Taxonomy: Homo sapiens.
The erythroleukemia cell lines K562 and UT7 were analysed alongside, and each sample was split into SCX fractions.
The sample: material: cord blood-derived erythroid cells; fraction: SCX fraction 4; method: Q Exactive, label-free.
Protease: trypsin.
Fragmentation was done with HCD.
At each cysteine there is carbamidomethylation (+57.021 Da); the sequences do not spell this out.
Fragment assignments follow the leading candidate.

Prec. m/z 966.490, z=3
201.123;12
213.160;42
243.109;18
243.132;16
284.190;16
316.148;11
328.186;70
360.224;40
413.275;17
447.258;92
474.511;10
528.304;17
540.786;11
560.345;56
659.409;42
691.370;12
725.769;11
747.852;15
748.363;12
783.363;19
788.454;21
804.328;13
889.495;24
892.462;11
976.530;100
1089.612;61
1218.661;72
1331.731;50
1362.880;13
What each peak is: 360.224 y(3) +NVK | 447.258 y(4) +S | 560.345 y(5) +L | 659.409 y(6) +V | 788.454 y(7) +E | 889.495 y(8) +T | 976.530 y(9) +S | 1089.612 y(10) +L | 1218.661 y(11) +E | 1331.731 y(12) +I | 213.160 b(2) +LV | 328.186 b(3) +D | 528.304 b(5) +IS | 691.370 b(6) +Y | 201.123 int IS | 243.109 int NQ | 243.132 int IE | 316.148 int DIS
Possible identities:
1) LVDISYGGENGFNQAIELSTEVLSNVK at M+1 (0.90)
PTMs: none
Bond coverage: 14 of 26
Protein: Eukaryotic peptide chain release factor subunit 1 (ETF1, P62495)
Protein positions: 253-279
Neutral mass: 2896.448 Da (M+1 peak)